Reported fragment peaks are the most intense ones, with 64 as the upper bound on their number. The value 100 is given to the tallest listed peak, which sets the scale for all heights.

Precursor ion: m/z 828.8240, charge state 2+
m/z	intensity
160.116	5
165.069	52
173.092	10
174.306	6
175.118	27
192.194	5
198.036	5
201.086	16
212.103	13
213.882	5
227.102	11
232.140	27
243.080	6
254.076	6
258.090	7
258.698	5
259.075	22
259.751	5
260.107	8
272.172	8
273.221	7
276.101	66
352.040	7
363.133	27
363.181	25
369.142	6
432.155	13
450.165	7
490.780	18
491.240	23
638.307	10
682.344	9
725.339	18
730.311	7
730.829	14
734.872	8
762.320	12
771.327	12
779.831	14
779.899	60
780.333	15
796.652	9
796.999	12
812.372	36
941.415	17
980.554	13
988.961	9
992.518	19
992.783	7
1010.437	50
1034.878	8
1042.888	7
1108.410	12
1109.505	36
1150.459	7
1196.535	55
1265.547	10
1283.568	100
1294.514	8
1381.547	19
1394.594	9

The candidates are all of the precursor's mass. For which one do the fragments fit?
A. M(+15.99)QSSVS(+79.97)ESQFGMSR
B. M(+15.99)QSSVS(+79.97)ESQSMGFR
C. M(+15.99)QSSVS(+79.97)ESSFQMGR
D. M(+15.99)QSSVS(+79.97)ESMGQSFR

Candidate C. Series b and y, matched ions: 10 for A, 10 for B, 13 for C and 10 for D.

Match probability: 99%
Fragment annotation: 175.118: y1; 212.103: b2-CH4SO; 232.140: y2; 258.090: b2-H2O; 259.075: b2-NH3; 260.107: int QM; 276.101: b2; 363.133: b3; 363.181: y3; 432.155: b4-H2O; 450.165: b4; 491.240: y4; 638.307: y5; 725.339: y6; 779.831: prec-H3PO4²⁺; 780.333: prec-H3PO4²⁺ iso1; 812.372: y7; 941.415: y8; 1010.437: y9-H3PO4; 1108.410: y9; 1109.505: y10-H3PO4; 1283.568: y12-H3PO4; 1381.547: y12